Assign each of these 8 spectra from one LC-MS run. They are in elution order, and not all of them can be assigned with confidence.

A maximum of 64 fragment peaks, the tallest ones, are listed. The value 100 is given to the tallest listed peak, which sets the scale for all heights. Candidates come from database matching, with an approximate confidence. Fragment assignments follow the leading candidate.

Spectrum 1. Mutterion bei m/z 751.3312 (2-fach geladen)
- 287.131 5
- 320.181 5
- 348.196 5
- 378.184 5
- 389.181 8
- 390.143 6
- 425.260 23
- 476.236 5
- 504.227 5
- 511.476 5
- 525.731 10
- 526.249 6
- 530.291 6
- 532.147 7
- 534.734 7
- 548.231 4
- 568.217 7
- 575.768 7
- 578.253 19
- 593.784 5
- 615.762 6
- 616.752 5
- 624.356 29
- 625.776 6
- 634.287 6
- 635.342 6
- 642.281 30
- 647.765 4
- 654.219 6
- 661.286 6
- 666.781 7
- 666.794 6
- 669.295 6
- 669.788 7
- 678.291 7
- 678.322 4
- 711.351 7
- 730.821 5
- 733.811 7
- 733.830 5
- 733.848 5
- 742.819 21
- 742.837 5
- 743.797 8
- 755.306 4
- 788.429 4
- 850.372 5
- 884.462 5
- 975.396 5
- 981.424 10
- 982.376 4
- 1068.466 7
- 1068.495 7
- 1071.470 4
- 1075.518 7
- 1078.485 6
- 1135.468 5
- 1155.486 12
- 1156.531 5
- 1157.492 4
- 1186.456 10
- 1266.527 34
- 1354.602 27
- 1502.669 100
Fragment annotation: 425.260 (y(3)) | 525.731 (y(8)-H2O^2+) | 532.147 (int. SSNY(ph)) | 534.734 (y(8)^2+) | 578.253 (y(9)^2+) | 624.356 (y(5)) | 642.281 (y(10)^2+) | 669.295 (y(11)-NH3^2+) | 742.819 (precursor-NH3^2+) | 850.372 (y(6)-NH3) | 981.424 (y(7)) | 1068.466 (y(8)) | 1155.486 (y(9)) | 1266.527 (y(10)-NH3) | 1354.602 (y(11))
Best candidate: FAQSSNY(ph)AQHLR
Confidence: 0.99
Backbone bonds with an ion: 7 of 11
Organism: Homo sapiens

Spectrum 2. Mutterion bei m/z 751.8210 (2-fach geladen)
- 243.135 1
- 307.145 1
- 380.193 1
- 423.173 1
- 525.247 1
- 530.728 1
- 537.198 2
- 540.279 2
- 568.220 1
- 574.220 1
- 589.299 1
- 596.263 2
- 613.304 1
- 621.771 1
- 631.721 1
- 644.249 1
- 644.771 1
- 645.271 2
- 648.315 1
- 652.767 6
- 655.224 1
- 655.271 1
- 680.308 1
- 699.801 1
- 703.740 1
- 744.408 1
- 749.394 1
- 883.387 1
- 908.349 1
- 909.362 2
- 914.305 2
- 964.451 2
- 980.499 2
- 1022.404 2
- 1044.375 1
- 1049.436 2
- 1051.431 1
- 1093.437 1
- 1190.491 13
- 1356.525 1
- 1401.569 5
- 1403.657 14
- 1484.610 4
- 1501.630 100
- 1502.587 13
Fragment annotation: 644.249 (y(10)-NH3^2+) | 652.767 (y(10)^2+) | 908.349 (y(6)) | 1022.404 (y(7)) | 1093.437 (y(8)) | 1190.491 (y(9)) | 1356.525 (b(11)) | 1401.569 (y(11))
Best candidate: TPNPANQY(ph)QFDK
Confidence: 0.90
Backbone bonds with an ion: 7 of 11
Organism: Homo sapiens

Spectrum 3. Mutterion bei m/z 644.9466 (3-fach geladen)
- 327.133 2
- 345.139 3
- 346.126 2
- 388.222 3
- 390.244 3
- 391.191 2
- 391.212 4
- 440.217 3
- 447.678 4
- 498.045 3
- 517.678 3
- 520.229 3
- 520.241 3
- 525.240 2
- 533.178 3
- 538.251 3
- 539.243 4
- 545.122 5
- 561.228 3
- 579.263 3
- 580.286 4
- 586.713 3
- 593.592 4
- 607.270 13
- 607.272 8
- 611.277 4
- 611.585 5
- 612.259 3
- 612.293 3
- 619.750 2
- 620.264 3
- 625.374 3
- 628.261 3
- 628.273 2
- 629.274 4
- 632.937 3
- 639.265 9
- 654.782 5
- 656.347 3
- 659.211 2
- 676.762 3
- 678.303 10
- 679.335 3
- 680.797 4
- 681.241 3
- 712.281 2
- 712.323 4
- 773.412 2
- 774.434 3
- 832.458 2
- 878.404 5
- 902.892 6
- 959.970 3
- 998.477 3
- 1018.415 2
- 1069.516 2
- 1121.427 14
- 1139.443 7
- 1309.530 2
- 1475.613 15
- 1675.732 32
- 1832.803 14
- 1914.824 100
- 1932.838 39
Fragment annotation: 327.133 (b(3)-H2O) | 345.139 (b(3)) | 346.126 (int. SEE) | 391.191 (y(3)) | 440.217 (b(4)-H2O) | 520.241 (y(4)) | 607.270 (y(5)) | 612.293 (precursor-H3PO4^3+) | 619.750 (b(10)-NH3^2+) | 628.273 (b(10)^2+) | 639.265 (precursor-NH3^3+) | 654.782 (b(11)-H2O^2+) | 678.303 (y(6)) | 680.797 (y(11)^2+) | 712.323 (b(6)-NH3) | 902.892 (y(15)^2+) | 1139.443 (b(9)-NH3) | 1309.530 (b(11)-NH3) | 1475.613 (y(12)) | 1675.732 (y(14)) | 1932.838 (precursor)
Best candidate: QESLDRPSY(ph)VASEESR
Confidence: 0.98
Backbone bonds with an ion: 9 of 15
Organism: Homo sapiens

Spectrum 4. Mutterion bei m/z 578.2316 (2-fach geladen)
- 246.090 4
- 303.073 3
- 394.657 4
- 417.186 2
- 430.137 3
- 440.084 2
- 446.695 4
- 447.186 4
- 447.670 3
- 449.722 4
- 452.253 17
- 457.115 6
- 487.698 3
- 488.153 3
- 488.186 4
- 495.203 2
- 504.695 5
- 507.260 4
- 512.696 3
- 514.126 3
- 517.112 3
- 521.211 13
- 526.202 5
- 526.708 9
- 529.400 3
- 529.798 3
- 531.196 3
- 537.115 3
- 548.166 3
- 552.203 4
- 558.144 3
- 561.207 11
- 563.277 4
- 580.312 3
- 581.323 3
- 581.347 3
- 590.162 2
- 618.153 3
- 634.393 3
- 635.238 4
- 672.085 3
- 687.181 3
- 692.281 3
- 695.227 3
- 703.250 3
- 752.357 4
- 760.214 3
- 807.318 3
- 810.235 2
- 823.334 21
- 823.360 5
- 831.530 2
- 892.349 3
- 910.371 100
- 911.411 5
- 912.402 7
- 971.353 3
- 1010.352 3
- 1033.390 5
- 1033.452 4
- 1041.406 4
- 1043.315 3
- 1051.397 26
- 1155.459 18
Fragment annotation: 246.090 (b(2)) | 452.253 (y(4)) | 512.696 (y(8)-NH3^2+) | 521.211 (y(8)^2+) | 558.144 (b(4)-H2O) | 563.277 (y(5)-NH3) | 580.312 (y(5)) | 687.181 (b(5)-NH3) | 823.334 (y(6)) | 892.349 (y(7)-H2O) | 910.371 (y(7)) | 1041.406 (y(8)) | 1155.459 (precursor)
Best candidate: NMSY(ph)QGFTK
Confidence: 0.99
Backbone bonds with an ion: 5 of 8
Organism: Homo sapiens

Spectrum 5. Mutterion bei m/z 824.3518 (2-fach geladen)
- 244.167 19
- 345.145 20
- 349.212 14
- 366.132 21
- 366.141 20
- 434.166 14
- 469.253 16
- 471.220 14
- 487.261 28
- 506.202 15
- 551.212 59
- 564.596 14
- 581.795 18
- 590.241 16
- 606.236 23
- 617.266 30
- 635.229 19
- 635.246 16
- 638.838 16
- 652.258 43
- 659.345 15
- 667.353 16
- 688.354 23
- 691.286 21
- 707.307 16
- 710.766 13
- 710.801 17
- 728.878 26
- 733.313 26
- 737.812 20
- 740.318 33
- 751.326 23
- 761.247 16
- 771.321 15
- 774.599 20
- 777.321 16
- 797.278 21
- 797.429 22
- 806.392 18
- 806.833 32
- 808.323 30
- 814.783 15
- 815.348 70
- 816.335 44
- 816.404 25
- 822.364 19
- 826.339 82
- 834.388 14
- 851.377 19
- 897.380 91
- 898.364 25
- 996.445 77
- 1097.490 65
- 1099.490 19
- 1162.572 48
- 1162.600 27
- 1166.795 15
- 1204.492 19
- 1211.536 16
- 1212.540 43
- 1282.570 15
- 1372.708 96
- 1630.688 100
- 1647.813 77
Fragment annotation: 349.212 (y(3)) | 366.132 (b(3)) | 551.212 (b(5)) | 635.229 (b(6)-NH3) | 652.258 (b(6)) | 733.313 (b(7)-H2O) | 751.326 (b(7)) | 808.323 (y(6)-H2O) | 815.348 (precursor-H2O^2+) | 822.364 (b(8)) | 826.339 (y(6)) | 897.380 (y(7)) | 996.445 (y(8)) | 1097.490 (y(9)) | 1211.536 (y(10)) | 1282.570 (y(11))
Best candidate: SYDANTVASFY(ph)TTK
Confidence: 0.98
Backbone bonds with an ion: 7 of 13
Organism: Homo sapiens

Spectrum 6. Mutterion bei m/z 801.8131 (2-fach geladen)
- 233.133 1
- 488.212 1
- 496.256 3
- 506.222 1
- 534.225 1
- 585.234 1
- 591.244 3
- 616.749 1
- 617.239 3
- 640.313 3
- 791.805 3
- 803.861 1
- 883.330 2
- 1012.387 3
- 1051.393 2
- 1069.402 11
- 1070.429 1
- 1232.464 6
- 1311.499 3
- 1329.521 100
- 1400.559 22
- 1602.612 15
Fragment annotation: 496.256 (y(3)) | 506.222 (a(5)) | 534.225 (b(5)) | 591.244 (b(6)) | 616.749 (y(9)^2+) | 640.313 (y(5)) | 883.330 (y(6)) | 1012.387 (y(7)) | 1051.393 (y(8)-H2O) | 1069.402 (y(8)) | 1232.464 (y(9)) | 1311.499 (y(10)-H2O) | 1329.521 (y(10)) | 1400.559 (y(11)) | 1602.612 (precursor)
Best candidate: DSAPYGEY(ph)GSWYK
Confidence: 0.99
Backbone bonds with an ion: 8 of 12
Organism: Homo sapiens

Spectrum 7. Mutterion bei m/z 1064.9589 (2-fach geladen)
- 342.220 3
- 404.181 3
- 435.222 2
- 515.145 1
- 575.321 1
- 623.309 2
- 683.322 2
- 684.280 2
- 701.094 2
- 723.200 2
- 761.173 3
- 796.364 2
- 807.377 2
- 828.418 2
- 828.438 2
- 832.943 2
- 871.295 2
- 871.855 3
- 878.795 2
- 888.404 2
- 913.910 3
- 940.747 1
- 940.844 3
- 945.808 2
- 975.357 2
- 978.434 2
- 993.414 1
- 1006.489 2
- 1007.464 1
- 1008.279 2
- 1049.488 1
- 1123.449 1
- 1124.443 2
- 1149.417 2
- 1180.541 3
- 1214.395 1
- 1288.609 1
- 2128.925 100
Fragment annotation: 435.222 (b(4)) | 796.364 (y(5)) | 1006.489 (y(7)) | 1123.449 (b(10)) | 2128.925 (precursor)
Best candidate: GYTLADEEEDPLIY(ph)QHR
Confidence: 0.60

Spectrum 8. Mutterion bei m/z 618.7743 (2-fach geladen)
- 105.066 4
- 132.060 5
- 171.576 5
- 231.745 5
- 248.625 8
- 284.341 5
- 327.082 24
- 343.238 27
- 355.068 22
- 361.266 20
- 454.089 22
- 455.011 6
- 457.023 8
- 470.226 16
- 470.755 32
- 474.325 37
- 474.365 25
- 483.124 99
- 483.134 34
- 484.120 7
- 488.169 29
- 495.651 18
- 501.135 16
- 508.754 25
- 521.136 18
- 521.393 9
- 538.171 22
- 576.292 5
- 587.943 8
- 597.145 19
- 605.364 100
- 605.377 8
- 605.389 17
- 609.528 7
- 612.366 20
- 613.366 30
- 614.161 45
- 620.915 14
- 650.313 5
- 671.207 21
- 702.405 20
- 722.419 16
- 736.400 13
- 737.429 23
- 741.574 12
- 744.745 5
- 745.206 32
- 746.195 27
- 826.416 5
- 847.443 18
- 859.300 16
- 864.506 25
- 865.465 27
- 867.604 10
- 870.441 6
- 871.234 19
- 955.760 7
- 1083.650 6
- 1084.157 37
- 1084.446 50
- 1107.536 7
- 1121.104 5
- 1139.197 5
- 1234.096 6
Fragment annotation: 343.238 (y(3)-H2O) | 355.068 (b(2)-H2O) | 474.325 (y(4)) | 483.124 (b(3)-H2O) | 484.120 (b(3)-NH3) | 501.135 (b(3)) | 605.364 (y(5)) | 614.161 (b(4)-H2O) | 736.400 (y(6)) | 745.206 (b(5)-H2O) | 746.195 (b(5)-NH3) | 847.443 (y(7)-NH3)
Best candidate: EY(ph)QMMLLTK
Confidence: 0.90
Backbone bonds with an ion: 3 of 8
Organism: Homo sapiens

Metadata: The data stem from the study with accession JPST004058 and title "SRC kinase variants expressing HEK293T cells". The biological material was derived from Homo sapiens. Recorded for this sample: strain: HEK293T; material: cell lysate; extract: TiO2 phosphopeptide enrichment. Proteins were cut into peptides with trypsin.